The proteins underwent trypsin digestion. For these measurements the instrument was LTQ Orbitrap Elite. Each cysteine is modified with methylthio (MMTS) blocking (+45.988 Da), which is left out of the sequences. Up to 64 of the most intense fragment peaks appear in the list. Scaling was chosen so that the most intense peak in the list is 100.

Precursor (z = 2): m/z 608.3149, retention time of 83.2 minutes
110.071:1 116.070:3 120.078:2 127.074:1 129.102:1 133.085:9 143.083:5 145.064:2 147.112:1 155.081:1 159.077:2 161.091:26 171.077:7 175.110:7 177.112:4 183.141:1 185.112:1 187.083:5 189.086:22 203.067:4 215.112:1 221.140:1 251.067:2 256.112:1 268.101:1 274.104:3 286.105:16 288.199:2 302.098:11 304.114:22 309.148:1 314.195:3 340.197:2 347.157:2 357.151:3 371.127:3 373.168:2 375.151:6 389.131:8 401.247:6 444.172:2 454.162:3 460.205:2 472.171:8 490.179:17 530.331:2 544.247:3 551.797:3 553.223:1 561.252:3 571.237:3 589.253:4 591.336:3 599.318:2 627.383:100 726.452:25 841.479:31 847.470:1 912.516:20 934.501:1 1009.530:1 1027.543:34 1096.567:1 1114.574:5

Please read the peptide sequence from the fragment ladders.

The neutral mass of the precursor (m/z 608.3149, 2+) is 1214.615 Da.

Reading the y ions from the C-terminus, with water plus a proton (19.018) as the start:
y? 530.331: +511.313 = a gap that this step does not resolve
y? 627.383: +97.052 = P
y? 726.452: +99.069 = V
y? 841.479: +115.027 = D
y? 912.516: +71.037 = A
y? 1027.543: +115.027 = D
y? 1114.574: +87.031 = S
Final y -> MH+: 101.05 = T

b ions read from the N-terminal end; the starting point is a proton (1.007):
b2 189.086: +188.079 = maybe G + M, or S + T; order not shown
b3 304.114: +115.028 = D
b4 375.151: +71.037 = A
b5 490.179: +115.028 = D
b6 589.253: +99.074 = V

Combined: TSDADVP<gap 511.313>. These steps give only the mass of each gap.

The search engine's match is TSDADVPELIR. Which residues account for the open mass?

511.313 Da is ELIR, whose residues add up to 511.312.
Calculated mass 1214.614 Da; observed 1214.615 Da.

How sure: secure, 99%
Fragment ions:
- a2, 161.091
- b2-H2O, 171.077
- b2, 189.086
- int. SD, 203.067
- int. SDA, 274.104
- b3-H2O, 286.105
- int. DAD, 302.098
- b3, 304.114
- y5++, 314.195
- a4, 347.157
- b4, 375.151
- int. SDAD, 389.131
- b5-H2O, 472.171
- b5, 490.179
- y4, 530.331
- a6, 561.252
- b6-H2O, 571.237
- b6, 589.253
- y5, 627.383
- y6, 726.452
- y7, 841.479
- y8, 912.516
- y9-H2O, 1009.530
- y9, 1027.543
- y10-H2O, 1096.567
- y10, 1114.574